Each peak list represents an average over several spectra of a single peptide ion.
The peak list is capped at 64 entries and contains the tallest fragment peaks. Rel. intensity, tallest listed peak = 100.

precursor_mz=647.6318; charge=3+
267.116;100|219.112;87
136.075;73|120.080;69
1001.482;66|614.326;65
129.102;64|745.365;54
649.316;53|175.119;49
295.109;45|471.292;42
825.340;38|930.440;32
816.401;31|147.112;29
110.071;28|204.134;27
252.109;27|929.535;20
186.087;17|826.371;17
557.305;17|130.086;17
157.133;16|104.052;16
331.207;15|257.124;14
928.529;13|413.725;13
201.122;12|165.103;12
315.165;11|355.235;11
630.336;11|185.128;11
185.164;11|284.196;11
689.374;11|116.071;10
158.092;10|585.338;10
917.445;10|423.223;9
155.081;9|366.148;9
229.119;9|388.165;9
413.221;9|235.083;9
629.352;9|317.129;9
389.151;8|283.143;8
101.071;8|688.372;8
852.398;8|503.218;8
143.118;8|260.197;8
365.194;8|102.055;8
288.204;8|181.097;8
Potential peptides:
1. FYRENDPTN(deam)SMNPGIGK - moderate
2. FYRENDPTNSMN(deam)PGIGK - very weak
From protein: Quinone-dependent D-lactate dehydrogenase (dld, P06149)
Peak labels (best match): 102.055: imm. E; 104.052: imm. M; 120.080: imm. F; 129.102: y1-H2O; 130.086: y1-NH3; 136.075: imm. Y; 147.112: y1; 204.134: y2; 283.143: a2; 471.292: y5; 503.218: b8-H2O++; 585.338: y6; 825.340: b6; 1001.482: y10-H2O

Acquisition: Species sampled: Escherichia coli. Precursors were fragmented using HCD.